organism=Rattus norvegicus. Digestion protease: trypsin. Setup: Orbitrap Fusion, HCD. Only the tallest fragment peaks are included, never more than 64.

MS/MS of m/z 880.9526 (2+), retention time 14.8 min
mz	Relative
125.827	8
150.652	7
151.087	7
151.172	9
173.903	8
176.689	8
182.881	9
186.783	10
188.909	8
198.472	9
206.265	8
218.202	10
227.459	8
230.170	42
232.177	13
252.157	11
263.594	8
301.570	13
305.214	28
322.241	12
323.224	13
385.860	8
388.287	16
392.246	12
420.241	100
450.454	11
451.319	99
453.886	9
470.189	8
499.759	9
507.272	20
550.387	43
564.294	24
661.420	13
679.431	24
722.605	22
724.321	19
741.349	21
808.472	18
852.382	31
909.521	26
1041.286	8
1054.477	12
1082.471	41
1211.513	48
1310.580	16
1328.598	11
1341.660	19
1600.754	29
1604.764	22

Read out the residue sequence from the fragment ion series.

The precursor m/z of 880.9526 at charge 2+ translates to a neutral mass of 1759.891 Da.

y ladder from the C-terminus, baseline water + proton = 19.018:
y1 451.319: +432.301 = K(+304.21)
y2 550.387: +99.068 = V
y3 679.431: +129.044 = E
y4 808.472: +129.041 = E
y5 909.521: +101.049 = T
y? 1341.660: +432.139 = a gap (residues unknown)
From the final y ion to the whole peptide (MH+): 419.24 = D with the terminal +304.21

From a start of one proton (1.007), the b ions read from the N-terminal end:
b1 420.241: +419.234 = D with the terminal +304.21
b2 507.272: +87.031 = S
b3 564.294: +57.022 = G
b4 724.321: +160.027 = C(+57.02)
b5 852.382: +128.061 = Q
b7 1082.471: +230.089 = maybe E + T, or M + V; order not shown
b8 1211.513: +129.042 = E
b9 1310.580: +99.067 = V
What remains between the final b ion and the whole peptide (MH+, less water)? 432.31 = K(+304.21)

The peptide that matches is [TMTpro]-DSGC[Carbamidomethyl]QTEEVK[TMTpro], with a calculated mass of 1759.891 Da.

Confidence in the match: very strong
Peak annotations: whole tag 305.214, a1 392.246, b1 420.241, y1 451.319, b2 507.272, y2 550.387, b3 564.294, y3-H2O 661.420, y3 679.431, b4 724.321, y4 808.472, b5 852.382, y5 909.521, a7 1054.477, b7 1082.471, b8 1211.513, b9 1310.580, y9 1341.660